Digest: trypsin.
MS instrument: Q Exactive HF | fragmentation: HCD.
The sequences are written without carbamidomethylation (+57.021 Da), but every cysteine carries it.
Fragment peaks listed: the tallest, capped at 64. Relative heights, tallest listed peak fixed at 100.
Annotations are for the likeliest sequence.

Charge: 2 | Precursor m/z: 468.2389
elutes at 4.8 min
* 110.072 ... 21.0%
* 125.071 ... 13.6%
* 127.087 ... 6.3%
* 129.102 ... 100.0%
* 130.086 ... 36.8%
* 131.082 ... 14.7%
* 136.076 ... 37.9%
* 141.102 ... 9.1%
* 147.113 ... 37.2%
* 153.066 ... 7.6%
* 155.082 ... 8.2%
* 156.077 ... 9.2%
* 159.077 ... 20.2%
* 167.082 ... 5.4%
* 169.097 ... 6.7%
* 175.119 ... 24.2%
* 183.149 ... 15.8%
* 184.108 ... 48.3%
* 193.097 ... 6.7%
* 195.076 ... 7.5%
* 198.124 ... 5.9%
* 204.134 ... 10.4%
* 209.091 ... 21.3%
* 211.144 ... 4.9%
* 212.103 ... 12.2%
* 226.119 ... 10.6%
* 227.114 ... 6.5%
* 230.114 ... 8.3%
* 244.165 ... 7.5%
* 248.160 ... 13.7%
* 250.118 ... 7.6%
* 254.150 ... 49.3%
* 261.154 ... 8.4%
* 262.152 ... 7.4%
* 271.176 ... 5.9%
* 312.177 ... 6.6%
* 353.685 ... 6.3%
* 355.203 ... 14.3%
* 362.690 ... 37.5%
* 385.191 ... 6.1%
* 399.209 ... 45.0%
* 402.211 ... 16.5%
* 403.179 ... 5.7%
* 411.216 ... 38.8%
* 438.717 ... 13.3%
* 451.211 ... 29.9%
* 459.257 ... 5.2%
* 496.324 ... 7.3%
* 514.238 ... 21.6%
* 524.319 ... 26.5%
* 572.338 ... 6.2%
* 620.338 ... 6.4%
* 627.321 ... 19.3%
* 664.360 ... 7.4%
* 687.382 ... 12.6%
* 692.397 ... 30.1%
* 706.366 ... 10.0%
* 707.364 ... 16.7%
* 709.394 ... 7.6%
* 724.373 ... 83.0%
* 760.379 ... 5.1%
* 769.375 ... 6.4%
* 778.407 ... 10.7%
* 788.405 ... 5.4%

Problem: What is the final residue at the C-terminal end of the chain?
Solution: Arginine [R].

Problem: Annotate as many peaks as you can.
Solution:
m/z 110.072: immonium H
m/z 175.119: y1
m/z 184.108: a2
m/z 195.076: b2-NH3
m/z 212.103: b2
m/z 262.152: y2
m/z 353.685: y6-H2O^2
m/z 362.690: y6^2
m/z 399.209: y3
m/z 402.211: y7-H2O^2
m/z 411.216: y7^2
m/z 514.238: y4
m/z 627.321: y5
m/z 706.366: y6-H2O
m/z 724.373: y6

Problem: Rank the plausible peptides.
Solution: NPPLDHSR
Reliability: almost certain
Also possible: none close

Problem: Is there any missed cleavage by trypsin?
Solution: There are none.

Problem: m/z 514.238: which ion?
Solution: At m/z 514.238 the ion is y4, which denotes the last 4 residues (DHSR), charge 1+.

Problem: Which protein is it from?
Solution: Uncharacterized protein (CHLRE_01g015850v5, A8HPK6), residues 47 to 54.